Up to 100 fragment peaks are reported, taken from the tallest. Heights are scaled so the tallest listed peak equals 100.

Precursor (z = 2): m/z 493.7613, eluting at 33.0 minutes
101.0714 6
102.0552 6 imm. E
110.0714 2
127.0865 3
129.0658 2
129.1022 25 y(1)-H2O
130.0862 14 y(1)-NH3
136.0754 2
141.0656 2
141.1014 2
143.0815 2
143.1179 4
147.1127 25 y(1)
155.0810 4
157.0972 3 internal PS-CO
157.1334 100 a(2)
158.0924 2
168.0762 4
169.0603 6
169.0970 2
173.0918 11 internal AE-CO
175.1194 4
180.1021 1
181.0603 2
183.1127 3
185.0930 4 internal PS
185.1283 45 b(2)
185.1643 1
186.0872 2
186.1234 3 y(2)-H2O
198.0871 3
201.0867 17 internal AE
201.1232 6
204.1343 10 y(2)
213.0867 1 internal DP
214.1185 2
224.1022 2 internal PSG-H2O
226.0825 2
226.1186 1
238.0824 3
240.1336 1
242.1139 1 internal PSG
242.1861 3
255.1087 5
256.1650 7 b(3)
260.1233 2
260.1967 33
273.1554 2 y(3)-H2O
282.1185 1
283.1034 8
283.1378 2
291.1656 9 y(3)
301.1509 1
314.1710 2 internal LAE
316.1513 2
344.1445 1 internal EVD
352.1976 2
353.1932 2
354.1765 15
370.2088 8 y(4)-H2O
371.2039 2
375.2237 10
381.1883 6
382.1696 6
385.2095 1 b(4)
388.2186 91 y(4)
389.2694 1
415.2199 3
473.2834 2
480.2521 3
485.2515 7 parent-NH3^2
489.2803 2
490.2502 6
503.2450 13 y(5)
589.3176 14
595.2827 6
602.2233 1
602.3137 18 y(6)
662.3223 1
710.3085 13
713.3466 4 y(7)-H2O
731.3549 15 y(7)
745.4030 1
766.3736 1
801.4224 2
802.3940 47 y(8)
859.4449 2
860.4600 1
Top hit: ALAEVDPSGK
P(correct): 99%
Monoisotopic mass: 985.5080 Da | Matched intensity: 68% | Bond coverage: 8 of 9 | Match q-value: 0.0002 | Observed mass: 985.508 Da | Stretches of unproven order: A1-L2
Apparently also in the isolation window: QGGGVVDDIK [z=2] - b(2) 186.09, y(2) 260.20, y(3) 375.22, y(4) 490.25, y(5) 589.32, y(7) 745.40, y(9) 859.44

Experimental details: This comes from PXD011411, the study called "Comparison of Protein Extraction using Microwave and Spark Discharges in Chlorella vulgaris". The sample material stems from Chlorella vulgaris. Experimental condition: material: whole cells; treatment: spark discharge; extract: pellet; time: directly processed. Enzymatic digestion was performed using trypsin. Acquisition details: instrument Q Exactive, fragmentation HCD.